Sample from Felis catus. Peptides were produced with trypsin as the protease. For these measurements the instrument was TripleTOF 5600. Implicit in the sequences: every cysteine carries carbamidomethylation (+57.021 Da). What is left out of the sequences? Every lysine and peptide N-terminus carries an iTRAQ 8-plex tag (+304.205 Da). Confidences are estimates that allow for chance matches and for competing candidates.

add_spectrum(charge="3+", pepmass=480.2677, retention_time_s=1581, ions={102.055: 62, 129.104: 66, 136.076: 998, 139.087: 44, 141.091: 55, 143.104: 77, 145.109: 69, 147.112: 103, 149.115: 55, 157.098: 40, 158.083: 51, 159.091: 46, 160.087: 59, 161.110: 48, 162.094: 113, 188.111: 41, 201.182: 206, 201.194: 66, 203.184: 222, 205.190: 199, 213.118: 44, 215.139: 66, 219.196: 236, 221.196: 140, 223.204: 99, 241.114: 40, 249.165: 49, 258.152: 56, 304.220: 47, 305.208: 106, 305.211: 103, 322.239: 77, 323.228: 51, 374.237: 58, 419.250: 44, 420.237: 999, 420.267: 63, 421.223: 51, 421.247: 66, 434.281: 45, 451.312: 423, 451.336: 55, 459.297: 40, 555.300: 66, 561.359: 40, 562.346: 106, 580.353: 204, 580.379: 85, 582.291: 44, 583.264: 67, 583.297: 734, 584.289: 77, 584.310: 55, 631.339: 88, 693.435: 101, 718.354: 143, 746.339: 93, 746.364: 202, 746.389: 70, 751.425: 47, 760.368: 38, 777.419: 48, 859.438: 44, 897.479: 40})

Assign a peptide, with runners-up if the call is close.
DNPEVEK
Match probability: 0.99

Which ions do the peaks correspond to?
imm. E (102.055); whole tag (305.208); b(1)+ (420.237); y(1)-NH3+ (434.281); y(1)+ (451.312); y(2)-H2O+ (562.346); y(2)+ (580.353); b(4)+ (760.368); b(5)+ (859.438)

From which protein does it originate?
SAP30 binding protein (SAP30BP, A0ABI8AMU6), residues 130 to 136.

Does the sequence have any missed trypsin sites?
No.

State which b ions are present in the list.
b1, b4 and b5.

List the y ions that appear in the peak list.
y1 and y2.